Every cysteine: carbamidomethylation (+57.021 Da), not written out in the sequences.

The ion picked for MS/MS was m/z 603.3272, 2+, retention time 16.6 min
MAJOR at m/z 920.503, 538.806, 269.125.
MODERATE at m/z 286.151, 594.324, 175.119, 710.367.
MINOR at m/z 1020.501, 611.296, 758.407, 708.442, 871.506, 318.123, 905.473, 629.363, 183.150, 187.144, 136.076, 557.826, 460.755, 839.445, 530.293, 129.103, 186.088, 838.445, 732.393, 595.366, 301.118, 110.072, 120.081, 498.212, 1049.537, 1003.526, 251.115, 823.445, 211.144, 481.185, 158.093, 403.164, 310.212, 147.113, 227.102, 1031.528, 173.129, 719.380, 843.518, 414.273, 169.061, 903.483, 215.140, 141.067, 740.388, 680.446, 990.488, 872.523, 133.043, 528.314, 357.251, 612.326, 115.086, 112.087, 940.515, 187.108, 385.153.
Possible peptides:
#1 ERPIVLYCR, 0.99
Modifications: only the fixed ones
Calculated mass: 1204.6387 Da
Error: +1.0 ppm
Bond coverage: 8 of 8
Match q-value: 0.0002
Protein: Phage shock protein E (VC_A0100, Q9KN65)
Protein's organism: Vibrio cholerae
Measured neutral mass: 1204.640 Da
Identified fragments:
m/z 112.087: Imm-R-NH3
m/z 133.043: Imm-C(cam)
m/z 136.076: Imm-Y
m/z 158.093: y1-NH3+
m/z 175.119: y1+
m/z 183.150: int(PI-CO)
m/z 211.144: int(PI)
m/z 269.125: b2-NH3+
m/z 286.151: b2+
m/z 310.212: int(PIV)
m/z 318.123: y2-NH3+
m/z 460.755: y7++
m/z 481.185: y3-NH3+
m/z 498.212: y3+
m/z 530.293: y8-NH3++
m/z 538.806: y8++
m/z 594.324: precursor-H2O++
m/z 595.366: b5+
m/z 611.296: y4+
m/z 680.446: a6+
m/z 708.442: b6+
m/z 710.367: y5+
m/z 823.445: y6+
m/z 871.506: b7+
m/z 903.483: y7-NH3+
m/z 920.503: y7+
m/z 1031.528: b8+

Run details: The sample was prepared from Vibrio cholerae O1 biovar El Tor str. N16961. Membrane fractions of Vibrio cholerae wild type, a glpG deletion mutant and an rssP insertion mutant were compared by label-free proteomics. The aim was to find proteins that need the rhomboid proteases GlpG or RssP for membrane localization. Conditions of this sample: strain: N16961; material: membrane fraction; fraction: gel band 10. Proteins were proteolysed with trypsin. MS instrument: Orbitrap Fusion Lumos.